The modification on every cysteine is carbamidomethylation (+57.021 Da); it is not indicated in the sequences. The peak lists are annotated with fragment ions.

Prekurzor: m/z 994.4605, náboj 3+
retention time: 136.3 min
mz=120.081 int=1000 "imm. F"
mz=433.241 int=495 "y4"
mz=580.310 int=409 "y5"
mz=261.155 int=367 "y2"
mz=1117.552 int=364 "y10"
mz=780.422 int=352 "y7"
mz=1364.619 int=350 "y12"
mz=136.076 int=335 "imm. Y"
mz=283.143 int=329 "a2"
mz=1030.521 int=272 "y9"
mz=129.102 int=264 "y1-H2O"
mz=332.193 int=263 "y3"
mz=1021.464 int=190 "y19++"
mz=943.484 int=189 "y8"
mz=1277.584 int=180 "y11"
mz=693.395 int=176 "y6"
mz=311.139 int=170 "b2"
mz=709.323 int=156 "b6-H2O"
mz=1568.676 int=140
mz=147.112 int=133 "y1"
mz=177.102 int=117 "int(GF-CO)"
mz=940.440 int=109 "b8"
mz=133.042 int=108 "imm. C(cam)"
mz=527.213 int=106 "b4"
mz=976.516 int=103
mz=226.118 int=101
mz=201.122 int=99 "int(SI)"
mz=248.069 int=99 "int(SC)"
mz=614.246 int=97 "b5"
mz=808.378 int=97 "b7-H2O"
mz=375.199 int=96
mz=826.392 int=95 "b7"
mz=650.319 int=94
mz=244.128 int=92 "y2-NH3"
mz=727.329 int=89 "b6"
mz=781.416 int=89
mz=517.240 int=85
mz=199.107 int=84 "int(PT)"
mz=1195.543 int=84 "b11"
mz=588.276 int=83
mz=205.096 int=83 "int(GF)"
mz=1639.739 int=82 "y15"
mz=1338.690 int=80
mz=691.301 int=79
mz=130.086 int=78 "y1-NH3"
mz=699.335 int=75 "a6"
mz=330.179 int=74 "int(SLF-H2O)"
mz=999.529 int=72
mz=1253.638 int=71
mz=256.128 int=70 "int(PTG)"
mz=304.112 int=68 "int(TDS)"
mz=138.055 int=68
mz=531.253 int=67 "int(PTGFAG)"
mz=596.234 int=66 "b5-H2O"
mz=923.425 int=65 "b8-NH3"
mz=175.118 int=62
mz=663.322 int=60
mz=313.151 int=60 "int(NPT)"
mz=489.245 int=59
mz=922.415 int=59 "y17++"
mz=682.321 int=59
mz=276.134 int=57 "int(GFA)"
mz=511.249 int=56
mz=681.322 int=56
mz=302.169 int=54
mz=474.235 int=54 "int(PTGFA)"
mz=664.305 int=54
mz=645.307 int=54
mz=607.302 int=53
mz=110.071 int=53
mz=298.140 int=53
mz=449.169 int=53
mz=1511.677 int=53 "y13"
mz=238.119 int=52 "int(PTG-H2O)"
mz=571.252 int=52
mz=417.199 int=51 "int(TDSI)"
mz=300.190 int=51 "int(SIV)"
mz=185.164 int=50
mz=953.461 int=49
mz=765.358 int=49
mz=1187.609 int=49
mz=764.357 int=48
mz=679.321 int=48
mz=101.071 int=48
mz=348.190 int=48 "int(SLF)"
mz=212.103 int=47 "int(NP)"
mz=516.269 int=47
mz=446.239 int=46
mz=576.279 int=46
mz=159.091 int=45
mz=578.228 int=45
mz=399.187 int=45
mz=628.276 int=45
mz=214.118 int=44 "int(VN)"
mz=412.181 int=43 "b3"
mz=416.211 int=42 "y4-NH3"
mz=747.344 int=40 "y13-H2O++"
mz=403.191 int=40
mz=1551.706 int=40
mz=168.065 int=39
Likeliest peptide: FYTDSIVNPTGFAGFSCSSYSLFTANK [99%]
Mods: only the fixed ones | Calculated monoisotopic mass: 2980.3589 Da | Precursor error: +0.2 ppm | Explained intensity: 76% | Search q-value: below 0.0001 | Order taken from the database: F1-Y2, P9-T10, A13-G14

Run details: The sample was sourced from Mus musculus. Sample details: genotype: wild type; material: spleen; extract: integral membrane fraction (carbonate-extracted); time: adult. Peptides were generated by digestion with trypsin.